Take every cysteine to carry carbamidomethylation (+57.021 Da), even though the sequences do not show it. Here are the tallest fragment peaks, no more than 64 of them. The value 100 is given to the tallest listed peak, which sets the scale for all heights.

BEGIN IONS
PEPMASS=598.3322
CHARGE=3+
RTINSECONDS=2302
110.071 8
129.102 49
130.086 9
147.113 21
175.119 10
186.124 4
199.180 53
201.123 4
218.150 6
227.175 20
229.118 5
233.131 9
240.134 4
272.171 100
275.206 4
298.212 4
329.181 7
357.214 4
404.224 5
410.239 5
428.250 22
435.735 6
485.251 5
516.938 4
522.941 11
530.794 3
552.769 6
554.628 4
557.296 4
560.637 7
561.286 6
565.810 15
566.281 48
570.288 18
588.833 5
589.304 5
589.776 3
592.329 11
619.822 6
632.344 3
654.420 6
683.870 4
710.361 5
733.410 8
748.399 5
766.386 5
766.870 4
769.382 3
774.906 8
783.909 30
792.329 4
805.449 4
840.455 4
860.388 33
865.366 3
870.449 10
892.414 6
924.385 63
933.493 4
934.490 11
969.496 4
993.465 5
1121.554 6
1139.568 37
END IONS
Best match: LIAEKVPGN(deam)HTEEVKK
ID confidence: strong
Modified residues: deamidation on N9; Molecular formula: C79H133N21O26; Monoisotopic mass: 1791.9731 Da; Explained intensity: 48%; Bonds covered: 11 of 15; Stretches of unproven order: P7-N9, T11-E13
Peak assignments:
- y1, 147.113
- y2, 275.206
- y6, 733.410
- y7++, 435.735
- y10, 1139.568
- y10++, 570.288
- y11++, 619.822
- y12++, 683.870
- y14++, 783.909
- y14+++, 522.941
- y15++, 840.455
- y15+++, 560.637
- b2, 227.175
- b3, 298.212
- b6, 654.420
- b10++, 530.794
- b13++, 710.361
- y1-H2O, 129.102
- y1-NH3, 130.086
- y10-H2O, 1121.554
- y10-H2O++, 561.286
- y14-H2O++, 774.906
- a2, 199.180
- parent-H2O+++, 592.329
- internal AEK, 329.181
- internal EKV, 357.214
- internal AEKV, 428.250
- Imm-H, 110.071

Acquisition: The protease used was trypsin. The instrument in this experiment was Orbitrap Exploris 480; ions were fragmented by HCD.